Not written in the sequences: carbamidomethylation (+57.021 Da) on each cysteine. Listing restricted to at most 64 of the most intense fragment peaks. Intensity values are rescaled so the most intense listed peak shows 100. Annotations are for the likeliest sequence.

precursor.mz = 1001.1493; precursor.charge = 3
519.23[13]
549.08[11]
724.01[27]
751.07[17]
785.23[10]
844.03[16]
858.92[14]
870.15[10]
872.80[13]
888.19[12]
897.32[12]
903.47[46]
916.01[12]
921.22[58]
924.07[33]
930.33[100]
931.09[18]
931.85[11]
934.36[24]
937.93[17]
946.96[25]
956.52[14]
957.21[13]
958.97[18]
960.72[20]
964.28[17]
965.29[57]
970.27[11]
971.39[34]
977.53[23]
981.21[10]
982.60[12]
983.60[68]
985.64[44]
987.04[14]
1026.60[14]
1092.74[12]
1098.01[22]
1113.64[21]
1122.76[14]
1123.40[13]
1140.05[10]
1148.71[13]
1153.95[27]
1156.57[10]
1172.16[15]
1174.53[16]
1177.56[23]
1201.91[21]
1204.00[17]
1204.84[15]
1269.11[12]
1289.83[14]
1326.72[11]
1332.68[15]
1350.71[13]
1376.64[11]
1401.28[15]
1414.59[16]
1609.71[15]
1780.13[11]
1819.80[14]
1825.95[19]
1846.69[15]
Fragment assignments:
m/z 1122.76: y19^2+
m/z 1204.00: y20^2+ +Y
m/z 930.33: y23^3+ +HDE
m/z 983.60: b8
m/z 549.08: b9^2+ +L
m/z 1113.64: y19-18^2+
Candidates:
- VLHDEYPELNPFTPFDEIDKAPEER with an M+1 precursor (40%)
- VLHDEYPELN(deam)PFTPFDEIDKAPEER (5%)
Either deamidation, or the instrument picked a heavier isotope.
Neutral mass: 3000.426 Da (M+1 peak)

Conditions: Conditions of this sample: organism: Homo sapiens; material: ancient dental calculus. Protein cleavage by trypsin. Fragments were measured at unit resolution, so match them within 0.5 m/z.